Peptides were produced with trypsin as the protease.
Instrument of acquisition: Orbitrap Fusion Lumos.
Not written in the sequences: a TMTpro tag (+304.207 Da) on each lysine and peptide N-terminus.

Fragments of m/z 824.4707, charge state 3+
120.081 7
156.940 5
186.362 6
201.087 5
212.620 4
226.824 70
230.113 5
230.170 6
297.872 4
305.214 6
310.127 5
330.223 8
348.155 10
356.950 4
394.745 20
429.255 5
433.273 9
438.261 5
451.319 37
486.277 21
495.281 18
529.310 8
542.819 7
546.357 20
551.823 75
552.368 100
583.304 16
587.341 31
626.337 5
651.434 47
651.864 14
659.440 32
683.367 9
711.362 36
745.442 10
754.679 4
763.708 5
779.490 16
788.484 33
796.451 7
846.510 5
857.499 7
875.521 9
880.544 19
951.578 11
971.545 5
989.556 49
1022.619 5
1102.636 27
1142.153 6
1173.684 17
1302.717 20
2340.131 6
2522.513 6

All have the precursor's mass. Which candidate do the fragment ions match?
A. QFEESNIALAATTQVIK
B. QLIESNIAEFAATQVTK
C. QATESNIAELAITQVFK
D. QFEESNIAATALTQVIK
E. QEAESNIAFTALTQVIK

Answer: B
The matched b and y ions number 2 for A, 16 for B, 2 for C, 2 for D and 2 for E.

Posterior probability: 99%
Fragment annotation: 552.368 y(2)+, 989.556 b(6)+, 651.434 y(3)+, 451.319 y(1)+, 788.484 b(4)+, 659.440 b(3)+, 1102.636 b(7)+, 546.357 b(2)+, 1302.717 b(9)+, 880.544 y(5)+, 1173.684 b(8)+, 779.490 y(4)+, 951.578 y(6)+, 348.155 int AEF, 875.521 b(5)+, 433.273 b(1)+, 120.081 immonium F, 857.499 b(5)-H2O+, 305.214 whole tag, 230.113 int TQ, 971.545 b(6)-H2O+, 1022.619 y(7)+, 201.087 int AE